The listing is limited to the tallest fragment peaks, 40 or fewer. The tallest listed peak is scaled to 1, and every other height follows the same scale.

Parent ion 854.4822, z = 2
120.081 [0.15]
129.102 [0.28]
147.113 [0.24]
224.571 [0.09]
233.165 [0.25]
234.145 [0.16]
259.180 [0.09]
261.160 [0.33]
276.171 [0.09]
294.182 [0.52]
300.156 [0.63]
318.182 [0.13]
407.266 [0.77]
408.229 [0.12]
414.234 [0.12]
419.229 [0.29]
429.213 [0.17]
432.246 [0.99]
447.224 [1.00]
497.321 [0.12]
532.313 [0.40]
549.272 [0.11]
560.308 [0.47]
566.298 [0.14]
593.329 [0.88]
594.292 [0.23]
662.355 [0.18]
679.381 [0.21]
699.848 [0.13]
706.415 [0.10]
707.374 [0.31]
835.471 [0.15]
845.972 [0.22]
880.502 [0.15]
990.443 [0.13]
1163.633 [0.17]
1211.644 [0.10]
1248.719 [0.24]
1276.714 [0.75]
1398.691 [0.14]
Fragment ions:
129.102: y1-H2O
147.113: y1
234.145: y2
414.234: y4-H2O
432.246: y4
497.321: b4
845.972: p-NH3 2+
880.502: b8
1163.633: b10
1211.644: y11
1248.719: a11
1276.714: b11
Potential peptides: {"NLLRPANTPWLPTSK": 0.90}
Modified residues: none
Formula: C78H126N22O21
Calculated mass: 1706.9468 Da
Mass error: +1.8 ppm
Matched intensity: 30%
Cleavages seen: 6 of 14
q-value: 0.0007

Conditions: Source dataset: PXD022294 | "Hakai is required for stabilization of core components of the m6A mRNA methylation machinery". Sample species: Drosophila melanogaster. The sample: strain: S2R+; material: cells; genotype: control knockdown (lacZ dsRNA). Proteins were proteolysed with trypsin. For these measurements the instrument was Q Exactive Plus and fragmentation was done by HCD.